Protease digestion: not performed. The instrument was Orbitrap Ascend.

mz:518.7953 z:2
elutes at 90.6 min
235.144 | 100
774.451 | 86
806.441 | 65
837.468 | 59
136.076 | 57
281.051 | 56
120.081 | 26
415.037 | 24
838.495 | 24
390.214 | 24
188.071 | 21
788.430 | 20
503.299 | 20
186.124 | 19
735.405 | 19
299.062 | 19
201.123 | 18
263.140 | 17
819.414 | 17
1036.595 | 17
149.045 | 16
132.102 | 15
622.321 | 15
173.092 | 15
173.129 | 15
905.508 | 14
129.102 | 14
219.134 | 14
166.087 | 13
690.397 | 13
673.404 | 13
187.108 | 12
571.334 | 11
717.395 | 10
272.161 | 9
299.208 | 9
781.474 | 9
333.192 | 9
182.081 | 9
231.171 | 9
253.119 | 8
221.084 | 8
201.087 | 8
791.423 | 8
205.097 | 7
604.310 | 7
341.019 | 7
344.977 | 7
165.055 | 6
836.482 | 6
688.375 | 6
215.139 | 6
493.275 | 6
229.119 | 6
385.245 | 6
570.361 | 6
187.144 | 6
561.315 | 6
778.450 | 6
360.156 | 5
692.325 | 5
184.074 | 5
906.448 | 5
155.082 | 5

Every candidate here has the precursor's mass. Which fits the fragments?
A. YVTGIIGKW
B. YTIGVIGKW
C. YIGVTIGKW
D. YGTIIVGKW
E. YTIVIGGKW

Answer: A

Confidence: 99%
Fragment annotation: y1 +W at 205.097 | y2 +K at 333.192 | y3 +G at 390.214 | y4 +I at 503.299 | y6 +GI at 673.404 | y7 +T at 774.451 | b2 +YV at 263.140 | a2 at 235.144 | TGI internal at 272.161 | IGK internal at 299.208 | TGII internal at 385.245 | imm. Y at 136.076